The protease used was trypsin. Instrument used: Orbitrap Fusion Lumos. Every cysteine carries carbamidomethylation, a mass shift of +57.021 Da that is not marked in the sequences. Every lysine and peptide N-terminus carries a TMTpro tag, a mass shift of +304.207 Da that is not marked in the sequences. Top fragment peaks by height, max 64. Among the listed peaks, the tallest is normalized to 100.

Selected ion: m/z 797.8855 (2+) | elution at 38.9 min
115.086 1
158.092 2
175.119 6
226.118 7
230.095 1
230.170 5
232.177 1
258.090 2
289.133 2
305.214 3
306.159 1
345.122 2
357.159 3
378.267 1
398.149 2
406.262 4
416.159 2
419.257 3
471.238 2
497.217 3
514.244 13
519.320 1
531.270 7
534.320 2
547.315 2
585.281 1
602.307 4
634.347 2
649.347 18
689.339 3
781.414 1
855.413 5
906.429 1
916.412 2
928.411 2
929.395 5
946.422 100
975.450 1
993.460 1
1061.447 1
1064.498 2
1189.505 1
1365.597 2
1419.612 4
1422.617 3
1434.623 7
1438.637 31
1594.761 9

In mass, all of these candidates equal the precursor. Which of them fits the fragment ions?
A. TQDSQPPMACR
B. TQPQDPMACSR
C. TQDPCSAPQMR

TQDPCSAPQMR, candidate C. Matched b and y ions by option: 7 for A, 5 for B and 14 for C.

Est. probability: 99%
Identified fragments: 158.09 y1-NH3, 175.12 y1, 226.12 internal PQ, 230.10 internal PC-CO, 258.09 internal PC, 289.13 y2-NH3, 305.21 whole tag, 306.16 y2, 345.12 internal PCS, 357.16 internal PQM, 378.27 a1, 406.26 b1, 416.16 internal PCSA, 514.24 y4-NH3, 531.27 y4, 534.32 b2, 585.28 y5-NH3, 602.31 y5, 649.35 b3, 689.34 y6, 906.43 b5, 928.41 y8-H2O, 929.40 y8-NH3, 946.42 y8, 975.45 b6-H2O, 993.46 b6, 1061.45 y9, 1064.50 b7, 1189.51 y10, 1594.76 parent